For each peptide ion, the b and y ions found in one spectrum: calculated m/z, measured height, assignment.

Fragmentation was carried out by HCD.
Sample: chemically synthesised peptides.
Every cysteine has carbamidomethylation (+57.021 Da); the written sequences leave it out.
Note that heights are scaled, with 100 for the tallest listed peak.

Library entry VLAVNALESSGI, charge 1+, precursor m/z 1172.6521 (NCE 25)
* 213.160 | 6.00 (b2)
* 276.155 | 2.00 (y3)
* 284.197 | 23.00 (b3)
* 363.187 | 8.00 (y4)
* 383.265 | 14.00 (b4)
* 492.230 | 13.00 (y5)
* 497.308 | 18.01 (b5)
* 568.345 | 100.00 (b6)
* 605.314 | 22.00 (y6)
* 676.351 | 18.99 (y7)
* 681.429 | 68.02 (b7)
* 790.394 | 30.00 (y8)
* 810.472 | 81.01 (b8)
* 889.463 | 11.00 (y9)
* 897.504 | 31.01 (b9)
* 960.500 | 8.00 (y10)
* 984.536 | 16.00 (b10)
* 1041.557 | 14.00 (b11)

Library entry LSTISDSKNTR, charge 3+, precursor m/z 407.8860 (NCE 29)
* 175.119 | 5.00 (y1)
* 201.123 | 14.00 (b2)
* 302.171 | 2.00 (b3)
* 303.172 | 10.00 (y5^2)
* 360.685 | 5.00 (y6^2)
* 390.210 | 1.00 (y3)
* 404.201 | 32.01 (y7^2)
* 460.743 | 17.00 (y8^2)
* 511.267 | 13.00 (y9^2)
* 518.305 | 8.00 (y4)
* 554.783 | 18.01 (y10^2)
* 605.337 | 28.00 (y5)
* 720.363 | 21.00 (y6)
* 807.396 | 100.00 (y7)
* 920.480 | 13.00 (y8)

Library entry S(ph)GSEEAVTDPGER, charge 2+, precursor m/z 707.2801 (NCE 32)
* 175.119 | 4.00 (y1)
* 225.027 | 2.00 (b2)
* 312.059 | 3.00 (b3)
* 441.102 | 1.00 (b4)
* 458.236 | 100.00 (y4)
* 570.144 | 2.00 (b5)
* 573.263 | 6.00 (y5)
* 641.181 | 1.00 (b6)
* 674.310 | 23.00 (y6)
* 773.379 | 20.00 (y7)
* 844.416 | 25.00 (y8)
* 973.458 | 14.00 (y9)
* 1102.501 | 7.00 (y10)

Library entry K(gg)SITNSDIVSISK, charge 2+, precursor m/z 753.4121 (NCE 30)
* 147.113 | 16.00 (y1)
* 234.145 | 77.98 (y2)
* 330.177 | 37.01 (b2)
* 347.229 | 20.00 (y3)
* 430.709 | 4.00 (b7^2)
* 434.261 | 79.00 (y4)
* 443.261 | 66.99 (b3)
* 487.251 | 2.00 (b8^2)
* 533.329 | 35.01 (y5)
* 536.785 | 2.00 (b9^2)
* 544.309 | 18.01 (b4)
* 580.301 | 4.00 (b10^2)
* 646.413 | 18.01 (y6)
* 658.352 | 9.00 (b5)
* 761.440 | 11.00 (y7)
* 848.472 | 28.00 (y8)
* 860.411 | 18.01 (b7)
* 962.515 | 41.99 (y9)
* 973.495 | 16.00 (b8)
* 1063.563 | 100.00 (y10)
* 1072.563 | 14.00 (b9)
* 1159.595 | 10.00 (b10)
* 1176.647 | 60.01 (y11)
* 1263.679 | 38.99 (y12)
* 1272.679 | 5.00 (b11)

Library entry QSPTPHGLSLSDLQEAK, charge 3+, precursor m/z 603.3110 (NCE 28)
* 147.113 | 7.00 (y1)
* 216.098 | 31.01 (b2)
* 218.150 | 18.99 (y2)
* 294.671 | 4.00 (y5^2)
* 324.659 | 1.00 (b6^2)
* 347.193 | 10.00 (y3)
* 353.169 | 1.00 (b7^2)
* 395.701 | 9.00 (y7^2)
* 452.243 | 5.00 (y8^2)
* 453.227 | 1.00 (b9^2)
* 475.251 | 17.00 (y4)
* 588.335 | 36.01 (y5)
* 649.341 | 16.00 (y12^2)
* 697.867 | 60.01 (y13^2)
* 703.362 | 42.99 (y6)
* 748.391 | 11.00 (y14^2)
* 790.394 | 98.00 (y7)
* 796.918 | 100.00 (y15^2)
* 840.434 | 18.99 (y16^2)
* 903.478 | 23.00 (y8)
* 990.510 | 37.99 (y9)
* 1103.594 | 6.00 (y10)
* 1160.616 | 24.00 (y11)
* 1297.675 | 2.00 (y12)

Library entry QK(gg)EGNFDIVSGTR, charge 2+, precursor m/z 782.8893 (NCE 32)
* 175.119 | 11.00 (y1)
* 276.167 | 4.00 (y2)
* 333.188 | 17.00 (y3)
* 371.204 | 8.00 (b2)
* 420.220 | 64.01 (y4)
* 500.246 | 9.00 (b3)
* 519.289 | 52.98 (y5)
* 632.373 | 52.98 (y6)
* 718.860 | 4.00 (y12^2)
* 747.400 | 47.00 (y7)
* 894.468 | 47.00 (y8)
* 1008.511 | 18.01 (y9)
* 1065.532 | 87.99 (y10)
* 1194.575 | 100.00 (y11)
* 1436.713 | 2.00 (y12)

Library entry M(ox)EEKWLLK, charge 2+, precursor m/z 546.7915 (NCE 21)
* 147.113 | 96.00 (y1)
* 260.197 | 47.00 (y2)
* 277.085 | 36.01 (b2)
* 373.281 | 14.00 (y3)
* 406.128 | 35.01 (b3)
* 408.753 | 7.00 (y6^2)
* 417.197 | 6.00 (b6^2)
* 473.739 | 13.00 (b7^2)
* 534.223 | 7.00 (b4)
* 559.360 | 26.00 (y4)
* 687.455 | 26.00 (y5)
* 720.302 | 20.00 (b5)
* 816.498 | 41.99 (y6)
* 833.386 | 56.01 (b6)
* 945.540 | 9.00 (y7)
* 946.470 | 100.00 (b7)